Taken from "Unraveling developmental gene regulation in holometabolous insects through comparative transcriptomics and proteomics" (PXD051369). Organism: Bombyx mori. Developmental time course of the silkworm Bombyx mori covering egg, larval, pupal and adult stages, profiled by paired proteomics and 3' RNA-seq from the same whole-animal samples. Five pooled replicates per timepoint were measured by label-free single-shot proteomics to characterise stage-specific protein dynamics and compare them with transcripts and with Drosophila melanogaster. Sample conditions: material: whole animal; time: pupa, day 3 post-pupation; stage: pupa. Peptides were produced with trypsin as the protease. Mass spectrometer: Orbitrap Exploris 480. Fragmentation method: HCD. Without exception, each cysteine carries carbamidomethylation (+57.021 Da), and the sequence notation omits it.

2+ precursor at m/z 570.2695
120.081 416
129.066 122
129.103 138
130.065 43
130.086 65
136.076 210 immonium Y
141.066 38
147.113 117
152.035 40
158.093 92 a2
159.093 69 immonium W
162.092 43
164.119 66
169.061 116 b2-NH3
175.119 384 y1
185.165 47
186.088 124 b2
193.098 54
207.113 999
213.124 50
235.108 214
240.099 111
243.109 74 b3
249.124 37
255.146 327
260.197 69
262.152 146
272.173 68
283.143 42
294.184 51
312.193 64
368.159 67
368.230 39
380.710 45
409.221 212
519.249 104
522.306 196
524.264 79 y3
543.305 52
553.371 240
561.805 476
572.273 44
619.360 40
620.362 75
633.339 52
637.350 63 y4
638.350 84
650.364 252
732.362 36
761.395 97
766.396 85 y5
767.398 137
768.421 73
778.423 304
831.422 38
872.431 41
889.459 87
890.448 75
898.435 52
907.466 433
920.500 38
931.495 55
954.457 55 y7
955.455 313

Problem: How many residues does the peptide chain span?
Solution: Length: 9 residues.

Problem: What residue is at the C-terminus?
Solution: The residue is arginine (R).

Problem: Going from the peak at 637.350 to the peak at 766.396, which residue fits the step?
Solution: Between the peaks lies a gap of 129.046, matching glutamate (E), for which the residue mass is 129.043.

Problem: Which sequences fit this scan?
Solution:
- GQGMEIYWR 0.99

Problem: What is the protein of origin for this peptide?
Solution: Geranylgeranyl pyrophosphate synthase (A0A8R2ALI5), residues 130 to 138 (other genes whose proteins hold it: 1).

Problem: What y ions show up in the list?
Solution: y1, y3, y4, y5 and y7.